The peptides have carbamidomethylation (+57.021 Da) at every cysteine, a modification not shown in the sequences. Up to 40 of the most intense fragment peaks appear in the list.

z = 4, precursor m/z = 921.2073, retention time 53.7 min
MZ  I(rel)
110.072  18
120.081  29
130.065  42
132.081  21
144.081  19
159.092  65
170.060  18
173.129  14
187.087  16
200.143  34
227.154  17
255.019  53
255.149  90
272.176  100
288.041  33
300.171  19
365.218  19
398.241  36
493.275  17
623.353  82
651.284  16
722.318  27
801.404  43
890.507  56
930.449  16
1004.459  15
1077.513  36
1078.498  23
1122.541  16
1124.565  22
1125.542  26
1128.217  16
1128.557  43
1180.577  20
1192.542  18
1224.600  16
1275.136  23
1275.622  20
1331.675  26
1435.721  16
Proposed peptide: WLGNDNIHALTAQGSSELRVDLVDFEGNHQFAK
P(correct): 90%
Modified residues: none
Chemical formula: C162H245N47O52
Calculated mass: 3680.7972 Da
Intensity explained: 38%
Bond coverage: 8 of 32
Protein: Ficolin-1 (FCN1, O00602)
Precursor neutral mass: 3680.800 Da
Fragment assignments: 110.072 -> immonium H, 120.081 -> immonium F, 159.092 -> immonium W, 272.176 -> a2, 300.171 -> b2, 365.218 -> y3, 493.275 -> y4, 801.404 -> y7, 930.449 -> y8, 1004.459 -> b9-NH3, 1077.513 -> y9, 1124.565 -> y20 2+, 1128.217 -> y31 3+, 1128.557 -> y31 3+ 13C, 1192.542 -> y10

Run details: The sample was sourced from Homo sapiens. Method used for fragmentation: HCD.